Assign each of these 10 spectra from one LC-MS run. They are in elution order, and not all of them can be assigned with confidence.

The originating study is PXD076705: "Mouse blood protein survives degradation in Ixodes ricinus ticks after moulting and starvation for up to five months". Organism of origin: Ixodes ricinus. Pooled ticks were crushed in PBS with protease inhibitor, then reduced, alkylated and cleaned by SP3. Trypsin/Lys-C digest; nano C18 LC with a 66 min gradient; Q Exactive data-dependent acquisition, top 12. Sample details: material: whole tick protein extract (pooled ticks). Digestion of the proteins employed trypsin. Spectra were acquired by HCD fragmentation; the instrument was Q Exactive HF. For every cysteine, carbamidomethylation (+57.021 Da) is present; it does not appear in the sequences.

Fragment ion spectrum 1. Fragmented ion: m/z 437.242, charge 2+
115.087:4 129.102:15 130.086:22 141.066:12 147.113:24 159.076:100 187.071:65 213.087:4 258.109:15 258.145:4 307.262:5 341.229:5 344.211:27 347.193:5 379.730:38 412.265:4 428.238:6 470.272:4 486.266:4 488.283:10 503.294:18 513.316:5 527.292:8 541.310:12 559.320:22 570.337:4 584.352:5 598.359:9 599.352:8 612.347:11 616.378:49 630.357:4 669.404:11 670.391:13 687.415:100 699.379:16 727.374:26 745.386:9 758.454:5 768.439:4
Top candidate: DAALRAEK (prob. 0.99)
What each peak is:
  129.10 y1-H2O
  130.09 y1-NH3
  147.11 y1
  159.08 a2
  187.07 b2
  258.11 b3
  258.15 y2-H2O
  341.23 ALR internal
  344.21 y6++
  347.19 y3
  379.73 y7++
  412.27 AALR internal
  428.24 precursor-H2O++
  470.27 LRAE internal
  486.27 y4-NH3
  503.29 y4
  527.29 b5
  599.35 y5-NH3
  616.38 y5
  669.40 y6-H2O
  670.39 y6-NH3
  687.42 y6
  699.38 a7
  727.37 b7
  758.45 y7

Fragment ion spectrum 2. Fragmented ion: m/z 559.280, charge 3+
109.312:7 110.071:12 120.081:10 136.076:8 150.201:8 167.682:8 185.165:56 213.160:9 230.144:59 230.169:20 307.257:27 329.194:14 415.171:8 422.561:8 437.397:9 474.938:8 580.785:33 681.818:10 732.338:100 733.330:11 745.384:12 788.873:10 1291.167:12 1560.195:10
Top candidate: VITSDGRSDISSEGPR (prob. 0.90)
What each peak is:
  185.17 a2
  213.16 b2
  329.19 y3
  580.79 y11++
  681.82 y13++
  732.34 y14++
  745.38 y7
  788.87 y15++

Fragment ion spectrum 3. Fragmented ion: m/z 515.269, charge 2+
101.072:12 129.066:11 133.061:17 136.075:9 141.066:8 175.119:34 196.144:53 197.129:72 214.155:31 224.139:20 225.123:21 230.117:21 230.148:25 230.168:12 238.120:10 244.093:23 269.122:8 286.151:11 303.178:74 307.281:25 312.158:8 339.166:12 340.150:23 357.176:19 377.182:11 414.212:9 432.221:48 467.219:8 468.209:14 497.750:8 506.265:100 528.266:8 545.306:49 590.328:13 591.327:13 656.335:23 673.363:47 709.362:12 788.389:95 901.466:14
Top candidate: QLDQLEQR (prob. 0.99)
What each peak is:
  101.07 a1
  175.12 y1
  214.16 a2
  224.14 b2-H2O
  225.12 b2-NH3
  244.09 DQ internal
  286.15 y2-NH3
  303.18 y2
  339.17 b3-H2O
  340.15 b3-NH3
  357.18 b3
  414.21 y3-H2O
  432.22 y3
  467.22 b4-H2O
  468.21 b4-NH3
  506.27 precursor-H2O++
  545.31 y4
  656.34 y5-NH3
  673.36 y5
  709.36 b6-H2O
  788.39 y6
  901.47 y7

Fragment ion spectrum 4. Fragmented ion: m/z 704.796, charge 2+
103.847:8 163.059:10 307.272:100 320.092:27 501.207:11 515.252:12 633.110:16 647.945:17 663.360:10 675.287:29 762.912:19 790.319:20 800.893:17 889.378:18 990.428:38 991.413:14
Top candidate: GDM(ox)VTVDCPGGER (prob. 0.99)
What each peak is:
  320.09 b3
  515.25 y5
  675.29 y6
  790.32 y7
  889.38 y8
  990.43 y9

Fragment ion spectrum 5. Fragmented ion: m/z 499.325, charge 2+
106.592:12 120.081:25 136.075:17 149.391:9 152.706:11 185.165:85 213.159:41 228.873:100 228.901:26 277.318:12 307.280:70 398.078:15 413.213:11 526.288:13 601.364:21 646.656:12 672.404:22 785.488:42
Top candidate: LVIANNLLK (prob. 0.90)
What each peak is:
  185.17 a2
  213.16 b2
  413.21 IANN internal
  601.36 y5
  672.40 y6
  785.49 y7

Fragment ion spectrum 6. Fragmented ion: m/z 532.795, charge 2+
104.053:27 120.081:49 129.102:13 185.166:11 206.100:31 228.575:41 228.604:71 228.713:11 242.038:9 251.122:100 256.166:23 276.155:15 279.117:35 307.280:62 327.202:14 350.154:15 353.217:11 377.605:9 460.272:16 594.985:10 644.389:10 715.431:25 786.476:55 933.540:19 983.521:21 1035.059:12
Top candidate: MFAAALALEK (prob. 0.99)
What each peak is:
  104.05 Imm-M
  120.08 Imm-F
  129.10 y1-H2O
  251.12 a2
  256.17 AAL internal
  276.16 y2
  279.12 b2
  327.20 AAAL internal
  350.15 b3
  460.27 y4
  644.39 y6
  715.43 y7
  786.48 y8
  933.54 y9

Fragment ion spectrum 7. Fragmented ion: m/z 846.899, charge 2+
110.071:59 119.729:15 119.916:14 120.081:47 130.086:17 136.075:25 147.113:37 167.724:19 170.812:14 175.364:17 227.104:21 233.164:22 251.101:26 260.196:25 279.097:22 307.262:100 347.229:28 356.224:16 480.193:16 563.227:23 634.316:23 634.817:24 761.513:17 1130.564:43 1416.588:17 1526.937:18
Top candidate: DYFHGYSFETVSLK (prob. 0.90)
What each peak is:
  110.07 Imm-H
  120.08 Imm-F
  130.09 y1-NH3
  136.08 Imm-Y
  147.11 y1
  251.10 a2
  260.20 y2
  279.10 b2
  347.23 y3
  563.23 b4
  634.32 y11++
  634.82 y11++ 13C
  1130.56 y10

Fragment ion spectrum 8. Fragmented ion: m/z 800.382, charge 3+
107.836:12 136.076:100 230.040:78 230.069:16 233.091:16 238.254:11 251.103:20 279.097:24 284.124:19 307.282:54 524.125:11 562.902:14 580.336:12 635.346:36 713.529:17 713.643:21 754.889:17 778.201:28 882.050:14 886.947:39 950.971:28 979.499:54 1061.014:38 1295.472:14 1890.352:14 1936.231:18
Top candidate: YDYGGATYFGIVRADDSYLPR (prob. 0.90)
What each peak is:
  136.08 Imm-Y
  251.10 a2
  279.10 b2
  635.35 y5
  754.89 y13++
  886.95 y15++
  950.97 y17++
  1061.01 y19++

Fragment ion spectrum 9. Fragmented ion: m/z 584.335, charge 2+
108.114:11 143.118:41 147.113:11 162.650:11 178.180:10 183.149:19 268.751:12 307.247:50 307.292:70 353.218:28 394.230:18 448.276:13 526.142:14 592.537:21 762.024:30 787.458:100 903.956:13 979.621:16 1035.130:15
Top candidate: (pyro)-QVGIPLESTLK (prob. 0.90)
What each peak is:
  147.11 y1
  394.23 y7++
  448.28 y4
  787.46 y7

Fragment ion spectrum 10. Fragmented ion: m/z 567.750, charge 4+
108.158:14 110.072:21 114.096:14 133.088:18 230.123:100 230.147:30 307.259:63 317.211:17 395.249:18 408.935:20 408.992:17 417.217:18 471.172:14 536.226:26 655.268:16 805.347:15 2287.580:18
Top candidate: HETTGEDGAVTVHEESGDGQGR (prob. 0.60); alternatively something unlisted (prob. 0.40)
What each peak is:
  110.07 Imm-H
  417.22 y4
  536.23 y10++
  655.27 b6
  805.35 y8